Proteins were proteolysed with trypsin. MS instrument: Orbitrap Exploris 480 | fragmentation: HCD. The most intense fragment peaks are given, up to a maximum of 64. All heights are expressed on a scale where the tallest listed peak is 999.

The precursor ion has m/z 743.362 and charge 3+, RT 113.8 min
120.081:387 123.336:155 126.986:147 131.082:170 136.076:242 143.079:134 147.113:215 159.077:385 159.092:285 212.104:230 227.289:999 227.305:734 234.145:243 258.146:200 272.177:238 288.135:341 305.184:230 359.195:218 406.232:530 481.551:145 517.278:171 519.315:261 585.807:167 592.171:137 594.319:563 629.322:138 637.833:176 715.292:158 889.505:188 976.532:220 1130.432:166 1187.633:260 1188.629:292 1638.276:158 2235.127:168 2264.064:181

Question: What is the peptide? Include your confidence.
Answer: SAVTWLC[Methylthio]FSPNSEQIITASK - 0.99

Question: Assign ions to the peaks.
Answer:
- imm(F), 120.081
- a2+, 131.082
- y1+, 147.113
- b2+, 159.077
- imm(W), 159.092
- internal PN, 212.104
- y2+, 234.145
- b3+, 258.146
- internal TW, 288.135
- y3+, 305.184
- b4+, 359.195
- y4+, 406.232
- y5+, 519.315
- y11-NH3++, 585.807
- y11++, 594.319
- y12-NH3++, 629.322
- y12++, 637.833
- y8+, 889.505
- y9+, 976.532
- y11+, 1187.633
- y11+ isotope, 1188.629

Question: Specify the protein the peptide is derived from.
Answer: F6N15.8 protein (F6N15.8, O81310), residues 314 to 333 (shared; other genes: 1).

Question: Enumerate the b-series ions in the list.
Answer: b2, b3 and b4.

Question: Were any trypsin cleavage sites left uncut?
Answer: Zero missed sites.